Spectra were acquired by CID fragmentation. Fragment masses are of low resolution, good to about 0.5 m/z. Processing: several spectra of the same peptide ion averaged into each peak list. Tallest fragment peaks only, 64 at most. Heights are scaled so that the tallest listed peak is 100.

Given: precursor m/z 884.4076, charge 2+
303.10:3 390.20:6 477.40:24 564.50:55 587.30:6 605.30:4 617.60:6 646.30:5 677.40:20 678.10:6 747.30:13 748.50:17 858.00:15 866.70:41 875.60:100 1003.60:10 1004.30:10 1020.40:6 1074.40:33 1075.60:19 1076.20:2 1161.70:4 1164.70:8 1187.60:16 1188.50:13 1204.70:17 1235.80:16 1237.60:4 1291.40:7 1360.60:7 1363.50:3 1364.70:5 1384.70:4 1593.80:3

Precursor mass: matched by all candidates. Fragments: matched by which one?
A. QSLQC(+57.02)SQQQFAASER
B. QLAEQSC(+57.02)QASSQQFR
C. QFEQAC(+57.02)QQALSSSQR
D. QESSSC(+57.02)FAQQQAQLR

Best fit: C
Looking at matched b and y ions, we get 3 for A, 1 for B, 15 for C and 1 for D.

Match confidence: firm
Interpreted peaks:
303.10	y2
390.20	y3
477.40	y4
564.50	y5
677.40	y6
748.50	y7
1004.30	y9
1164.70	y10
1235.80	y11
1363.50	y12
1020.40	b8
1204.70	b10
1593.80	b14
587.30	b5-NH3
747.30	b6-NH3
1003.60	b8-NH3
1074.40	b9-NH3
1187.60	b10-NH3
1360.60	b12-H2O
875.60	precursor-H2O++
1075.60	b9-NH3 iso1
1188.50	b10-NH3 iso1